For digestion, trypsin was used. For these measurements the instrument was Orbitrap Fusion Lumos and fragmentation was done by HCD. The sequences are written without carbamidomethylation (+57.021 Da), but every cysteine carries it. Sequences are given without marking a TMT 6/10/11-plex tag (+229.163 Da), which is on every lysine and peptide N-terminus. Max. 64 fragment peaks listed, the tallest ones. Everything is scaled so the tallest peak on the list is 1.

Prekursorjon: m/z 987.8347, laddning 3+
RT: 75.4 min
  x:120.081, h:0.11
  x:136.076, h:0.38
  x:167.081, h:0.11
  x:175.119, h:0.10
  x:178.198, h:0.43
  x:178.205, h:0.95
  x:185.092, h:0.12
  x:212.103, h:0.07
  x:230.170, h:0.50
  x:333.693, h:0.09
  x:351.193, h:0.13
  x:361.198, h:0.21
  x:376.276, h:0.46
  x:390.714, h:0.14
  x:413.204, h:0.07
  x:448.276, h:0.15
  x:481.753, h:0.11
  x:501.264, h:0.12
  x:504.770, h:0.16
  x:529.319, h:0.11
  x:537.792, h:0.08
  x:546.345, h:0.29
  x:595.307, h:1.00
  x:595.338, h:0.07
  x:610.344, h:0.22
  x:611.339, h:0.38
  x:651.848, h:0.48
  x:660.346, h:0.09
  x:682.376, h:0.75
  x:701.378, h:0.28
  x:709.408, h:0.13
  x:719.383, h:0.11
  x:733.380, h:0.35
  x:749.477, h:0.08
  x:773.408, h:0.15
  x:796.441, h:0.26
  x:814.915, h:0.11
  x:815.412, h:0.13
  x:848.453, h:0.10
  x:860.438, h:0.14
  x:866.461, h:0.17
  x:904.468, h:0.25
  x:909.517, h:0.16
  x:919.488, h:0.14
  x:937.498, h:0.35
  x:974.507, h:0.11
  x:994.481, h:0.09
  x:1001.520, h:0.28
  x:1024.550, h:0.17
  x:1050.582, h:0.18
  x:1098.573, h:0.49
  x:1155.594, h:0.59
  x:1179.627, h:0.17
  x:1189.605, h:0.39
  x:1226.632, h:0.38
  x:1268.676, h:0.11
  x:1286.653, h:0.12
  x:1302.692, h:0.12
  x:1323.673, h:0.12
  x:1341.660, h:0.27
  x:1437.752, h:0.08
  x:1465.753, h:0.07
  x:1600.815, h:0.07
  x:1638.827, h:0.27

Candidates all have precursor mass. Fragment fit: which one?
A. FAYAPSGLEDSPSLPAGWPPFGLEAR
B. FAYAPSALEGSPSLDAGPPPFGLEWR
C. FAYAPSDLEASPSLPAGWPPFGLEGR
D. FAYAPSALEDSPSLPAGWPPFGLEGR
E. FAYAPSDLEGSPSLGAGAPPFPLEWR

B

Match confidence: almost certain
Matched peaks:
| m/z | ion |
|---|---|
| 175.119 | y1 |
| 361.198 | y2 |
| 660.346 | y5 |
| 904.468 | y7 |
| 1001.520 | y8 |
| 501.264 | y8 2+ |
| 1098.573 | y9 |
| 1155.594 | y10 |
| 1226.632 | y11 |
| 1341.660 | y12 |
| 1638.827 | y15 |
| 448.276 | b2 |
| 611.339 | b3 |
| 682.376 | b4 |
| 866.461 | b6 |
| 937.498 | b7 |
| 1050.582 | b8 |
| 1179.627 | b9 |
| 1323.673 | b11 |
| 848.453 | b6-H2O |
| 919.488 | b7-H2O |
| 167.081 | int PS-H2O |
| 185.092 | int PS |
| 413.204 | int PSLD |
| 120.081 | immonium F |
| 136.076 | immonium Y |
| 230.170 | tag ion |